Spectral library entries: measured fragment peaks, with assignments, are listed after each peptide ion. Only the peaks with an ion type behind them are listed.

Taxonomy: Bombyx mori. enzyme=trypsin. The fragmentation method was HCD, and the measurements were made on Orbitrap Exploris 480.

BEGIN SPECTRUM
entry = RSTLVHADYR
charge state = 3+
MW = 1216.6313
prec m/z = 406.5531
Mz 136.077, ab 150, ann immonium Y;
Mz 157.110, ab 22, ann y1-H2O;
Mz 158.093, ab 68, ann y1-NH3;
Mz 175.120, ab 243, ann y1;
Mz 181.111, ab 34, ann HA-CO internal;
Mz 209.105, ab 71, ann HA internal;
Mz 237.135, ab 21, ann VH internal;
Mz 317.196, ab 25, ann a3;
Mz 321.158, ab 70, ann y2-NH3;
Mz 324.132, ab 72, ann HAD internal;
Mz 327.180, ab 19, ann b3-H2O;
Mz 331.158, ab 229, ann y5(2+);
Mz 338.184, ab 1000, ann y2;
Mz 345.190, ab 169, ann b3;
Mz 347.705, ab 85, ann b6(2+);
Mz 430.280, ab 204, ann a4;
Mz 440.739, ab 54, ann b8(2+);
Mz 441.244, ab 57, ann b4-NH3;
Mz 453.212, ab 97, ann y3;
Mz 458.275, ab 416, ann b4;
Mz 524.250, ab 358, ann y4;
Mz 529.349, ab 448, ann a5;
Mz 540.316, ab 31, ann b5-NH3;
Mz 557.344, ab 555, ann b5;
Mz 661.310, ab 267, ann y5;
Mz 760.375, ab 34, ann y6
END SPECTRUM
P(correct): 0.99

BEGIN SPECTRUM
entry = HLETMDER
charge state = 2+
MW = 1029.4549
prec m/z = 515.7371
Mz 110.072, ab 1000, ann immonium H;
Mz 112.087, ab 24, ann immonium R-NH3;
Mz 158.093, ab 41, ann y1-NH3;
Mz 175.120, ab 275, ann y1;
Mz 223.157, ab 481, ann a2;
Mz 251.152, ab 344, ann b2;
Mz 286.151, ab 19, ann y2-H2O;
Mz 287.137, ab 33, ann y2-NH3;
Mz 304.164, ab 568, ann y2;
Mz 362.185, ab 100, ann b3-H2O;
Mz 380.197, ab 23, ann b3;
Mz 419.188, ab 18, ann y3;
Mz 651.281, ab 122, ann y5;
Mz 727.313, ab 70, ann b6;
Mz 762.314, ab 72, ann y6-H2O;
Mz 780.324, ab 444, ann y6;
Mz 893.409, ab 373, ann y7
END SPECTRUM
P(correct): 0.99

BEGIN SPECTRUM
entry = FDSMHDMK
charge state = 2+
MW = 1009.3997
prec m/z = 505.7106
Mz 110.072, ab 152, ann immonium H;
Mz 120.082, ab 1000, ann immonium F;
Mz 129.103, ab 196, ann y1-H2O;
Mz 130.087, ab 105, ann y1-NH3;
Mz 147.114, ab 166, ann y1;
Mz 235.109, ab 132, ann a2;
Mz 253.095, ab 149, ann HD internal;
Mz 263.104, ab 107, ann b2;
Mz 278.155, ab 151, ann y2;
Mz 350.137, ab 40, ann b3;
Mz 356.141, ab 34, ann SMH internal;
Mz 384.137, ab 61, ann MHD internal;
Mz 393.183, ab 59, ann y3;
Mz 471.168, ab 142, ann DSMH internal;
Mz 530.243, ab 132, ann y4;
Mz 661.283, ab 48, ann y5;
Mz 733.266, ab 60, ann b6;
Mz 748.316, ab 160, ann y6;
Mz 845.338, ab 29, ann y7-H2O;
Mz 863.344, ab 173, ann y7
END SPECTRUM
P(correct): 0.99

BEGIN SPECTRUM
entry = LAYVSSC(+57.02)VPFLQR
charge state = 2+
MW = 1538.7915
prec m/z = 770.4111
Mz 157.135, ab 159, ann a2;
Mz 175.120, ab 452, ann y1;
Mz 185.130, ab 294, ann b2;
Mz 207.113, ab 91, ann AY-CO internal;
Mz 233.166, ab 86, ann FL-CO internal;
Mz 235.111, ab 111, ann AY internal;
Mz 235.146, ab 286, ann YV-CO internal;
Mz 261.161, ab 98, ann FL internal;
Mz 263.141, ab 92, ann YV internal;
Mz 348.194, ab 361, ann b3;
Mz 643.360, ab 91, ann y5-NH3;
Mz 660.388, ab 650, ann y5;
Mz 759.463, ab 126, ann y6;
Mz 919.490, ab 188, ann y7;
Mz 1006.522, ab 306, ann y8;
Mz 1093.555, ab 1000, ann y9;
Mz 1192.621, ab 275, ann y10;
Mz 1355.695, ab 88, ann y11
END SPECTRUM
P(correct): 0.99